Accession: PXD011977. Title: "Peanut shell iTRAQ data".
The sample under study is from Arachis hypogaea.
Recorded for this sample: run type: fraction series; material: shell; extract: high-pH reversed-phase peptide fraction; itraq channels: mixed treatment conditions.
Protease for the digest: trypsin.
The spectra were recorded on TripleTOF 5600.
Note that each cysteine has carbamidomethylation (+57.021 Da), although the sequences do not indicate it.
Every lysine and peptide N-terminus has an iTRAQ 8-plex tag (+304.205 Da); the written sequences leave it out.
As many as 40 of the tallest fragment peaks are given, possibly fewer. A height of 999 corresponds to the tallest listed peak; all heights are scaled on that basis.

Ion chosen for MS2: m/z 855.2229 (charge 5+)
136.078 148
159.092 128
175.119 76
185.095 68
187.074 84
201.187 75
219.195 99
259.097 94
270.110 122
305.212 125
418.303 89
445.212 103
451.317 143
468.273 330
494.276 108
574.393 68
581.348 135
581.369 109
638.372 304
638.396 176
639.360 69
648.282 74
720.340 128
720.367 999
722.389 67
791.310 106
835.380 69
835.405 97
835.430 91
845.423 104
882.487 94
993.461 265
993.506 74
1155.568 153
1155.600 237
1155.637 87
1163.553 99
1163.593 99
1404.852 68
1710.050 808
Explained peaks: 136.078 is Y immonium, 159.092 is W immonium, 175.119 is y1, 270.110 is PGD internal, 305.212 is cleaved tag, 445.212 is y8-NH3²⁺, 468.273 is b1, 494.276 is y4, 581.369 is b2, 638.372 is b3, 720.367 is y6, 835.405 is y7, 882.487 is b5, 993.461 is y9, 1155.600 is b8, 1163.553 is y11
Sequences that fit:
  YLGPFSGEPPSYLTGEFPGDYGWDTAGLSADPETFAR (0.90)
Modified residues: only the fixed ones; Monoisotopic mass: 4270.9954 Da; Cleavages seen: 11 of 36; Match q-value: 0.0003; Neutral mass: 4271.078 Da